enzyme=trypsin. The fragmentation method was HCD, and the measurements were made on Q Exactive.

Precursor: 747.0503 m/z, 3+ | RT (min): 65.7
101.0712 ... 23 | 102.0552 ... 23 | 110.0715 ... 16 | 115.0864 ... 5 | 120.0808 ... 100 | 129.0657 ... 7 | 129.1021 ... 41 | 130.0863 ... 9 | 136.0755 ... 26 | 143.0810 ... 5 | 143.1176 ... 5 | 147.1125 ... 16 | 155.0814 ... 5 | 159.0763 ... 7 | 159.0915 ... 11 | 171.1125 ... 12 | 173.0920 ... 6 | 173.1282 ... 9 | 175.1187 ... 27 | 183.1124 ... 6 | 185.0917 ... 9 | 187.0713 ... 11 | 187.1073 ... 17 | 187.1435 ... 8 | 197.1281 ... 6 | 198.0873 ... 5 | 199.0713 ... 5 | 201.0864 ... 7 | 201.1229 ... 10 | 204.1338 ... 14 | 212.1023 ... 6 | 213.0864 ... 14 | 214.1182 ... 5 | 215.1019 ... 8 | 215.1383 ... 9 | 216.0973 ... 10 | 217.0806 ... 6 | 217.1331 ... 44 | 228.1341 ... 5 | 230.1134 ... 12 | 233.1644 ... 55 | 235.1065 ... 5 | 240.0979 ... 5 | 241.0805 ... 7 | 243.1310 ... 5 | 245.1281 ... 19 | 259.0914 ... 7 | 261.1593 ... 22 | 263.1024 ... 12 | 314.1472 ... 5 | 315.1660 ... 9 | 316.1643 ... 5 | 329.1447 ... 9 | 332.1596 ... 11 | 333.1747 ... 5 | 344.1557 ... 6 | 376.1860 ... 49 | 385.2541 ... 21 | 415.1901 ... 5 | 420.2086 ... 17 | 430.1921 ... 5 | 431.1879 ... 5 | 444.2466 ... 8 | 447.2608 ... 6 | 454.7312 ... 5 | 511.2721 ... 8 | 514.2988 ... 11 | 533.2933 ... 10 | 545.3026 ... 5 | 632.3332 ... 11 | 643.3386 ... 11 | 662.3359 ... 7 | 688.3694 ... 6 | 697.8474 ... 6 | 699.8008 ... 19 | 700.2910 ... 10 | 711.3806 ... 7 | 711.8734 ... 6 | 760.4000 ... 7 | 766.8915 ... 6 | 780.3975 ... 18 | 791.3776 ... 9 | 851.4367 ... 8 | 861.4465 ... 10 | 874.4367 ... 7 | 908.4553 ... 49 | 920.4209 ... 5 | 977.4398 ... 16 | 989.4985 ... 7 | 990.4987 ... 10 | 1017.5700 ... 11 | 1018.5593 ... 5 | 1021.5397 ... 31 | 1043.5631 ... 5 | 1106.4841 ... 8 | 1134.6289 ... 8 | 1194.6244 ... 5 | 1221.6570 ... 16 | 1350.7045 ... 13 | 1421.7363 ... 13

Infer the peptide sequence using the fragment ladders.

Precursor m/z 747.0503, charge 3+, neutral mass 2238.129 Da.

y ladder (C-terminus first), start = water + proton (19.018):
y1 175.1187: +156.1009 = R
y3 385.2541: +210.1354 = possibly L/I + P (order not shown)
y4 514.2988: +129.0447 = E
y5 643.3386: +129.0398 = E
y6 780.3975: +137.0589 = H
y7 851.4367: +71.0392 = A
y8 908.4553: +57.0186 = G
y9 1021.5397: +113.0844 = L/I
y10 1134.6289: +113.0892 = L/I
y11 1221.6570: +87.0281 = S
y12 1350.7045: +129.0475 = E
y13 1421.7363: +71.0318 = A
Delta (MH+ - last y): 817.40 = an unassigned stretch

Start at 1.007 (a proton) and follow the b series from the N-terminus:
b2 261.1593: +260.1520 = possibly F + L/I (order not shown)
b3 376.1860: +115.0267 = D

Across the two ladders, b 376.1860 to the complement of y 1421.7363: 442.22 = an unassigned stretch

Reading, N- to C-terminus: (260.1520 Da)D(442.22 Da)AESLLGAHEE(210.1354 Da)R (unresolved stretches are given as masses). L = Leu or Ile.

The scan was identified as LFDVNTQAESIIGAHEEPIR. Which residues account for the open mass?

The gap of 260.1520 is LF, calculated 260.152.
The gap of 442.22 is VNTQ, calculated 442.218.
The gap of 210.1354 is PI, calculated 210.137.
Total: 2238.128 Da calculated, 2238.129 Da from the precursor.

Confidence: 99%
Explained peaks: Imm-Q at 101.0712, Imm-E at 102.0552, Imm-H at 110.0715, Imm-F at 120.0808, y1 at 175.1187, a2 at 233.1644, b2 at 261.1593, internal VNT at 315.1660, internal DVN at 329.1447, internal NTQ at 344.1557, b3 at 376.1860, y3 at 385.2541, internal NTQA at 415.1901, internal DVNT at 430.1921, y8++ at 454.7312, y9++ at 511.2721, y4 at 514.2988, y5 at 643.3386, y14-NH3++ at 766.8915, y6 at 780.3975, y7 at 851.4367, y16-NH3++ at 874.4367, y8 at 908.4553, y9 at 1021.5397, y10 at 1134.6289, y11 at 1221.6570, y12 at 1350.7045, y13 at 1421.7363